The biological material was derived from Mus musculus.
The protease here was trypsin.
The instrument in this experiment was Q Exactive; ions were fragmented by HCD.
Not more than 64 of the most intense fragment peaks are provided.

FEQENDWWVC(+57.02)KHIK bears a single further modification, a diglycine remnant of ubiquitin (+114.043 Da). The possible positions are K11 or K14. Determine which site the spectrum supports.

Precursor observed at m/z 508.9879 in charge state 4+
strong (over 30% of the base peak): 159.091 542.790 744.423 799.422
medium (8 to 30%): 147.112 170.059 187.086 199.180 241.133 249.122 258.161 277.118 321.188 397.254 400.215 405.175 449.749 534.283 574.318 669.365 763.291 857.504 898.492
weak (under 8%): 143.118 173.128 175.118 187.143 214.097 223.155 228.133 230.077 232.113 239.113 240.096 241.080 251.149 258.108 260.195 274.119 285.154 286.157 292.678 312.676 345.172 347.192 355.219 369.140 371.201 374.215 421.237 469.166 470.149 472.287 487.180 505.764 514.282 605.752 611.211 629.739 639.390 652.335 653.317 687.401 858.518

Checked against y1 at 147.112, y2 at 260.195 and y3 at 397.254: K11 fits, no fit for K14. Modification site K11, peptide FEQENDWWVC(+57.02)K(+114.04)HIK.

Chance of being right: 99%
What each peak is: 147.112: y1 | 159.091: imm(W) | 223.155: int(HI-CO) | 230.077: int(ND) | 240.096: int(EQ-H2O) | 249.122: a2 | 251.149: int(HI) | 258.108: int(EQ) | 260.195: y2 | 277.118: b2 | 397.254: y3 | 400.215: y5^2 | 405.175: b3 | 449.749: y6^2 | 487.180: int(QEND) | 542.790: y7^2 | 639.390: y4 | 653.317: int(C(+57.02)K(+114.04)HI) | 763.291: b6 | 799.422: y5 | 898.492: y6